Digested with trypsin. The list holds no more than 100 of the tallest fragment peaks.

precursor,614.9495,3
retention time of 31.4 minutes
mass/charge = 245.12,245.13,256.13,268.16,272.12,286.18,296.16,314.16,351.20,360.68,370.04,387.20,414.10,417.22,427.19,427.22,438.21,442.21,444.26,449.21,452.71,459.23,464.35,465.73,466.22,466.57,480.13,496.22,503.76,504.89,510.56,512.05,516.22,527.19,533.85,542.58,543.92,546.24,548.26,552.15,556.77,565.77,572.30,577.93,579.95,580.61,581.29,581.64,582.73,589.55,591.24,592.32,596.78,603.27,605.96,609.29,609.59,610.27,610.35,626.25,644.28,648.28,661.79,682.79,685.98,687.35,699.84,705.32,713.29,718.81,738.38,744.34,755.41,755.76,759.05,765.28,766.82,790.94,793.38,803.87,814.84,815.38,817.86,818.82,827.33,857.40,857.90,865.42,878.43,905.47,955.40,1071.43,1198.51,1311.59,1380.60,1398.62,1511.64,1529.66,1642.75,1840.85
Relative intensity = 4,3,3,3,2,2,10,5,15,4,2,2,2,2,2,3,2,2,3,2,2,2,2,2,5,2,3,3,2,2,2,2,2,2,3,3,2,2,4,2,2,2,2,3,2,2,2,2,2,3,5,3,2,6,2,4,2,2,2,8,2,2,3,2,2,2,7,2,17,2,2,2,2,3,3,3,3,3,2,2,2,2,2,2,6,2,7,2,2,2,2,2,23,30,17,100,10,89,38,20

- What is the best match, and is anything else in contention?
  EALMSLKDQNSC[Carbamidomethyl]DFGK
Confidence: high, 99%

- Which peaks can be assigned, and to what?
  y12 at 1398.62 | y13 at 1529.66 | y14 at 1642.75 | y11 at 1311.59 | y10 at 1198.51 | y12-H2O at 1380.60 | y6 at 713.29 | y3 at 351.20 | b3-H2O at 296.16 | y13-H2O at 1511.64 | y5 at 626.25 | y7 at 827.33 | y4 at 466.22 | b3 at 314.16 | y10-NH3 2+ at 591.24 | y14 3+ at 548.26 | b11 2+ at 609.29 | LM internal at 245.13 | y13 3+ at 510.56 | b7-H2O at 755.41 | y8 at 955.40 | b10-H2O 2+ at 556.77 | y15 2+ at 857.40 | y9-NH3 2+ at 527.19 | b10 2+ at 565.77 | a3 at 286.18 | b4-H2O at 427.19 | y4-NH3 at 449.21